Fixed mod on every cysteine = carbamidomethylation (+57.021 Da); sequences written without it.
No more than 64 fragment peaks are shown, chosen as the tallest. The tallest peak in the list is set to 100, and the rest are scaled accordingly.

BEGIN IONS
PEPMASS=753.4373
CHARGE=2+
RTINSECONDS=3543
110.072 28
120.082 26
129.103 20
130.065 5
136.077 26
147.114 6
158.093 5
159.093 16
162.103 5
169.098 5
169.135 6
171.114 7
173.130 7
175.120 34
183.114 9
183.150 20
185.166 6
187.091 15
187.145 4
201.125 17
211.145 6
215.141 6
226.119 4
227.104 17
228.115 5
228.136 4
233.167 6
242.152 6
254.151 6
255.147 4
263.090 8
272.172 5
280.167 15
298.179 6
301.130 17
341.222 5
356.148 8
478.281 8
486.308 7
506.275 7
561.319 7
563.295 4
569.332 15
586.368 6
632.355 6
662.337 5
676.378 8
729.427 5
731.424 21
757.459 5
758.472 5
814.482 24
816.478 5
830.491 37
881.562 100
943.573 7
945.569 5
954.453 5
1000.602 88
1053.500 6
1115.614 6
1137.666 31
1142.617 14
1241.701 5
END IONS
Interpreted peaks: 110.072 is imm H, 158.093 is y1-NH3, 159.093 is imm W, 171.114 is int. GI, 173.130 is int. LS-CO, 175.120 is y1, 183.114 is int. LS-H2O, 183.150 is a2, 201.125 is int. LS, 211.145 is b2, 280.167 is b3-H2O, 298.179 is b3, 478.281 is a5, 506.275 is b5, 561.319 is y4, 563.295 is b6, 569.332 is y10^2, 632.355 is y5, 676.378 is b7, 731.424 is y6, 830.491 is y7, 943.573 is y8, 945.569 is b10, 1000.602 is y9, 1137.666 is y10
Call: PLSAHGIVVAWLSR
Probability: 0.99
Alternatives: none
Mods: none; Formula: C70H112N20O17; Monoisotopic mass: 1504.8514 Da; Backbone bonds with an ion: 10 of 13; From protein: Ribosomal biogenesis protein LAS1L (LAS1L, Q9Y4W2); Measured neutral mass: 1504.860 Da; Residues whose order the peaks leave open: P1-L2, W11-S13

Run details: The sample was taken from Homo sapiens. Ion dissociation was performed by HCD.